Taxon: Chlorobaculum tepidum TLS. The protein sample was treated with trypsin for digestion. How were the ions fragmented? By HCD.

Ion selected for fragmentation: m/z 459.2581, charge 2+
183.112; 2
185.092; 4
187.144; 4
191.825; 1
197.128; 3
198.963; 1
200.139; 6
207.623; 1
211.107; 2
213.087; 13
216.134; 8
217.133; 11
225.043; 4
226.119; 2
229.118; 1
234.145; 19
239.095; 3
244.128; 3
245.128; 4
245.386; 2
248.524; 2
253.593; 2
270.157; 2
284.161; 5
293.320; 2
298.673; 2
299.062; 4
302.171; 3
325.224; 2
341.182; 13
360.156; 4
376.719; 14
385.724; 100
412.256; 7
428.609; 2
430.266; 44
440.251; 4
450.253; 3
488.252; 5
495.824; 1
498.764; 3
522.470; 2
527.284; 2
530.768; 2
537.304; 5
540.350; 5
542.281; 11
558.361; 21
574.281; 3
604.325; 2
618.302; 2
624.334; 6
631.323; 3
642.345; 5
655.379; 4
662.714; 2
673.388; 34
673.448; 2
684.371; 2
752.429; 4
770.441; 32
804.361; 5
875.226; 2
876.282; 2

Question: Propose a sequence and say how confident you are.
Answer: FPDKPVSK
Estimated probability: 0.99
Also possible: none

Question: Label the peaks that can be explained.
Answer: 185.092 -> int. PD-28, 197.128 -> int. PV, 213.087 -> int. PD, 216.134 -> y2-18, 217.133 -> a2, 234.145 -> y2, 244.128 -> int. DK, 245.128 -> b2, 284.161 -> int. PVS, 325.224 -> int. KPV, 341.182 -> int. PDK, 360.156 -> b3, 376.719 -> y7-18^2, 385.724 -> y7^2, 412.256 -> y4-18, 430.266 -> y4, 440.251 -> int. DKPV, 450.253 -> parent-18^2, 488.252 -> b4, 537.304 -> int. PDKPV, 540.350 -> y5-18, 558.361 -> y5, 624.334 -> int. PDKPVS, 655.379 -> y6-18, 673.388 -> y6, 684.371 -> b6, 752.429 -> y7-18, 770.441 -> y7

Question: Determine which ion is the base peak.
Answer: The ion observed at m/z 385.724 is y7^2. It represents the last 7 residues (PDKPVSK), charge 2+.

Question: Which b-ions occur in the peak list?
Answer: b2, b3, b4 and b6.